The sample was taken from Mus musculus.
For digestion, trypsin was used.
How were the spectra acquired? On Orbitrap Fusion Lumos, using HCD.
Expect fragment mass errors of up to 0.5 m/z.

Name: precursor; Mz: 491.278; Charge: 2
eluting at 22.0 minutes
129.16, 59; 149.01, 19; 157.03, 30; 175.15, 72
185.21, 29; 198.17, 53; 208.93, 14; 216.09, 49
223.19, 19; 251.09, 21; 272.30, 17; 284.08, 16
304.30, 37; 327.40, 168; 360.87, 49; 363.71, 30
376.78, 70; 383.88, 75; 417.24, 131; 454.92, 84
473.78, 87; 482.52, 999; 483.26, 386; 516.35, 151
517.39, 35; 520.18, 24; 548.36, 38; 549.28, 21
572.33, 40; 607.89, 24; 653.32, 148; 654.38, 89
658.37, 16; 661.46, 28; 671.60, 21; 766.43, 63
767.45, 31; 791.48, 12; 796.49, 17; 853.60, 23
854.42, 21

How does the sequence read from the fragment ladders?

Charge 2+ and m/z 491.278 put the neutral mass of the precursor at 980.541 Da.

Starting from water plus a proton (19.018), the y series reads from the C-terminus:
y1 175.15: +156.13 = R
y2 304.30: +129.15 = E
y3 417.24: +112.94 = L/I
y4 516.35: +99.11 = V
y5 653.32: +136.97 = H
y6 766.43: +113.11 = L/I
y7 853.60: +87.17 = S
Difference between MH+ and the last y ion: 127.95 = K/Q

Sequence matched: QSIHVLER (theoretical mass 980.540 Da). Telling L from I or K from Q takes more than these masses.

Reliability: confident, 99%
Fragment assignments: 157.03 [y1-18], 175.15 [y1], 198.17 [b2-18], 216.09 [b2], 304.30 [y2], 327.40 [y5^2], 383.88 [y6^2], 417.24 [y3], 482.52 [precursor-18^2], 483.26 [precursor-17^2], 516.35 [y4], 517.39 [y4 M+1], 548.36 [b5-17], 653.32 [y5], 661.46 [b6-17], 766.43 [y6], 767.45 [y6 M+1], 853.60 [y7]